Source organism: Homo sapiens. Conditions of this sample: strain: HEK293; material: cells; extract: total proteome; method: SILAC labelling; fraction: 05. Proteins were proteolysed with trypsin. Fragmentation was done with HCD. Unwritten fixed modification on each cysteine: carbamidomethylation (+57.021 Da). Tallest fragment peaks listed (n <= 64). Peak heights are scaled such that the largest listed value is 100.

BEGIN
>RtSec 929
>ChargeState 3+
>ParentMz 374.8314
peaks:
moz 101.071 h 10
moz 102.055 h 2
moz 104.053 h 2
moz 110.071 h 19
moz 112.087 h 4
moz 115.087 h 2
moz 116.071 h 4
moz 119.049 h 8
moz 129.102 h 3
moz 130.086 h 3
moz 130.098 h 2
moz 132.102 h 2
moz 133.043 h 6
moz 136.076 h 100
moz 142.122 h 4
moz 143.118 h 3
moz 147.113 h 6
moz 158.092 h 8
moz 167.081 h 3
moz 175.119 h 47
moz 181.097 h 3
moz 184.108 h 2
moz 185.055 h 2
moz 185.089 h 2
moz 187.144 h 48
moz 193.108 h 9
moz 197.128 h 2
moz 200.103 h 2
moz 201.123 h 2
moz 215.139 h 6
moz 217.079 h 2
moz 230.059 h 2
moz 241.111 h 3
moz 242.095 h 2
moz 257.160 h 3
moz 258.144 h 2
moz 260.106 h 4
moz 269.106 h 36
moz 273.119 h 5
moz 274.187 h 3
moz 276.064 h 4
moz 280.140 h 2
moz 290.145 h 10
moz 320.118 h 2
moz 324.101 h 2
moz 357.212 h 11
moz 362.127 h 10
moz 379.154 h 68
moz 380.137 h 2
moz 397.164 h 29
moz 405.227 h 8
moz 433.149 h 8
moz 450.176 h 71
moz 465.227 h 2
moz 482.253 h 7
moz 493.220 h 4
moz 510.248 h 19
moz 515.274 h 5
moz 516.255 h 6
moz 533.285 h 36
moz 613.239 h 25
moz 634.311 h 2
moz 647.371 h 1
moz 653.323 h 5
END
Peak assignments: 175.119 -> y1+ +R, 290.145 -> y2+ +D, 450.176 -> y3+ +C, 613.239 -> y4+ +Y, 269.106 -> b2+ +HM, 397.164 -> b3+ +Q, 510.248 -> b4+ +L, 158.092 -> y1-NH3+, 273.119 -> y2-NH3+, 433.149 -> y3-NH3+, 217.079 -> y3-NH3++, 379.154 -> b3-H2O+, 380.137 -> b3-NH3+, 241.111 -> a2+, 482.253 -> a4+, 260.106 -> internal MQ, 276.064 -> internal CD, 324.101 -> internal YC, 101.071 -> immonium Q, 104.053 -> immonium M, 110.071 -> immonium H, 112.087 -> immonium R-NH3, 133.043 -> immonium C(cam), 136.076 -> immonium Y
Proposed sequence: HMQLYCDR (0.99)
Elemental formula: C46H71N15O14S2; Precursor error: -2.0 ppm; Organism: Homo sapiens; Measured neutral mass: 1121.472 Da; Order not shown by the fragments: H1-M2